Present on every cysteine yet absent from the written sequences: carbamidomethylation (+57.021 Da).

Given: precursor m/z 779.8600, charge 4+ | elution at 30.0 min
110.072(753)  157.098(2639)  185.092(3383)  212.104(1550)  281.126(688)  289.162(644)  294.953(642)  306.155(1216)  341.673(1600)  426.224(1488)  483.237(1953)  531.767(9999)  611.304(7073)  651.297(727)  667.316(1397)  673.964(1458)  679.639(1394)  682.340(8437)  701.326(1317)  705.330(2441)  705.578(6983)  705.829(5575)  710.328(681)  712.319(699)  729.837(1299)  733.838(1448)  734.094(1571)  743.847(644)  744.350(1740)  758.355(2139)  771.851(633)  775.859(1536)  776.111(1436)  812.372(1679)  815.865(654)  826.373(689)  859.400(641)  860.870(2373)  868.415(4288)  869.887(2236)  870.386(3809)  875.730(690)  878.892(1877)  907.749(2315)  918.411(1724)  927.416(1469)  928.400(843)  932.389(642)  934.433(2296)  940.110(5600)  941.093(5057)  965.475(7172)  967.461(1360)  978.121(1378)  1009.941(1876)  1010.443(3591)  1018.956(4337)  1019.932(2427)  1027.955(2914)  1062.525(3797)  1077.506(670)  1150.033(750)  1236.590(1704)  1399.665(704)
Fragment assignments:
289.162: y2
426.224: y3
611.304: y5
306.155: y5(2+)
682.340: y6
341.673: y6(2+)
868.415: y7
965.475: y8
1062.525: y9
531.767: y9(2+)
1236.590: y11
1399.665: y12
743.847: y13(2+)
812.372: y14(2+)
1150.033: y20(2+)
907.749: y24(3+)
940.110: y25(3+)
705.330: y25(4+)
978.121: y26(3+)
733.838: y26(4+)
185.092: b2
483.237: b9(2+)
815.865: b15(2+)
859.400: b16(2+)
1027.955: b19(2+)
281.126: b3-H2O
1018.956: b19-H2O(2+)
157.098: a2
212.104: PN internal
110.072: imm(H)
705.578: y25(4+) M+1
705.829: y25(4+) M+2
734.094: y26(4+) M+1
Potential peptides:
  SPNPPSTHFASQNQHSYSSPPWAGQHNR	99%
Modified residues: none; Formula: C135H190N44O43; Share of listed intensity explained: 66%; Cleavages seen: 16 of 27; Source protein: Transcription factor Dp family member 3 (TFDP3, Q5H9I0); Residues: 75-102; Protein's organism: Homo sapiens; Observed mass: 3115.411 Da

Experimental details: Sample source (organism): Homo sapiens. The experiment used HCD for fragmentation.